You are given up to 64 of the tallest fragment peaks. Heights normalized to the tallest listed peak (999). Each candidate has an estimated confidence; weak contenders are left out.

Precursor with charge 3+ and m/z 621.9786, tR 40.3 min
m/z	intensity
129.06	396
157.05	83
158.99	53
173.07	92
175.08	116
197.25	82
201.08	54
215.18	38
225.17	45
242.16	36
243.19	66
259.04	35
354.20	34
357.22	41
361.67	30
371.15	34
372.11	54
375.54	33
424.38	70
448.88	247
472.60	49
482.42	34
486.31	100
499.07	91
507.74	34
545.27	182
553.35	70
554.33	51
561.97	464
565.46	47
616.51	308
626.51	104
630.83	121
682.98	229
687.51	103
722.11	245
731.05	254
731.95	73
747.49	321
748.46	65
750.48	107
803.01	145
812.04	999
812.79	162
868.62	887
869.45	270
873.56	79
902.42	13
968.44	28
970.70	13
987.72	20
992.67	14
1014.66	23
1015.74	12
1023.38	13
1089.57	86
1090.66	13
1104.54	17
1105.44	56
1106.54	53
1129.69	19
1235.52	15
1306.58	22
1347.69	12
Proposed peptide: KLEELEPESREYWR (99%)
Theoretical neutral mass: 1862.9163 Da
Explained intensity: 52%
Cleavages seen: 8 of 13
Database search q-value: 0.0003
Observed mass: 1862.914 Da
Ions assigned: 175.08 (y1) | 448.88 (y6 2+) | 561.97 (y8 2+) | 626.51 (y9 2+) | 682.98 (y10 2+) | 747.49 (y11 2+) | 499.07 (y11 3+) | 812.04 (y12 2+) | 868.62 (y13 2+) | 242.16 (b2) | 371.15 (b3) | 968.44 (b8) | 157.05 (y1-H2O) | 1105.44 (y8-NH3) | 803.01 (y12-H2O 2+) | 225.17 (b2-NH3) | 354.20 (b3-NH3) | 158.99 (W immonium)

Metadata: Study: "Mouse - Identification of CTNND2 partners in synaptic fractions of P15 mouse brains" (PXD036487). In terms of species, the sample is from Mus musculus. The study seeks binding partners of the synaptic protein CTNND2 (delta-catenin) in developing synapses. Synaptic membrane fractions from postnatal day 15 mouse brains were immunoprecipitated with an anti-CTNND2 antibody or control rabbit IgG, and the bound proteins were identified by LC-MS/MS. The sample: strain: Swiss; material: brain synaptic membrane fraction; time: postnatal day 15. Proteins were proteolysed with trypsin. Note that the data were acquired on Orbitrap Fusion with HCD fragmentation. Fragment tolerance: 0.5 m/z.